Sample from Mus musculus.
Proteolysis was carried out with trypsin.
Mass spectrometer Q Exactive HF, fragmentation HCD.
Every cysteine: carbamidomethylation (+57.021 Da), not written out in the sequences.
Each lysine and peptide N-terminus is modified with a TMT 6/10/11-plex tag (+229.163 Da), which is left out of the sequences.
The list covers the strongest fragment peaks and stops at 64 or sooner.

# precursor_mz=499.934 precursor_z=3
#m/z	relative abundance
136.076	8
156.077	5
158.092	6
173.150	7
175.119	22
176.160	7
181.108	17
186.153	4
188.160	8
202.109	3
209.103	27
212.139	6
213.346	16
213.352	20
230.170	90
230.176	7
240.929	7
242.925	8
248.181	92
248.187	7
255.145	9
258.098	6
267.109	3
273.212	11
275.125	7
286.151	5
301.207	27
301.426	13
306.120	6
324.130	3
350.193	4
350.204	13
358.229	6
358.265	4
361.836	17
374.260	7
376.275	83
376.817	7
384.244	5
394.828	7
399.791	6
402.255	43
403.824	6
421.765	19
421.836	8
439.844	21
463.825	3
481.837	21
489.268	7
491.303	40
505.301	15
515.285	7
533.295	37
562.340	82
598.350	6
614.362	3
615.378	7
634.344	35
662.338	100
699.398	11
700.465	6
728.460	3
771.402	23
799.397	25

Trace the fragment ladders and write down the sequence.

The precursor ion (m/z 499.934, charge 3+) has a neutral mass of 1496.780 Da.

We read the y series from the C-terminus, starting from water plus a proton (19.018):
y1 376.275: +357.257 = K(+229.16)
y2 491.303: +115.028 = D
y3 562.340: +71.037 = A
y4 699.398: +137.058 = H
Taking the last y ion from MH+ leaves 798.39 = unidentified residues

b ladder, starting at 1.007 for a proton, read from the N-terminus:
b1 301.207: +300.200 = A with the terminal +229.16
b2 402.255: +101.048 = T
b3 533.295: +131.040 = M
b4 662.338: +129.043 = E
b5 799.397: +137.059 = H

ATMEHHADK matches; calculated mass 1496.781 Da.

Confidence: 99%
Fragment matches:
376.28  y1
491.30  y2
562.34  y3
699.40  y4
350.20  y4²⁺
301.21  b1
402.26  b2
533.30  b3
662.34  b4
799.40  b5
358.27  y1-H2O
384.24  b2-H2O
515.29  b3-H2O
273.21  a1
374.26  a2
505.30  a3
634.34  a4
771.40  a5
181.11  internal HA-CO
209.10  internal HA
267.11  internal EH
275.13  internal HH
324.13  internal HAD
230.17  tag ion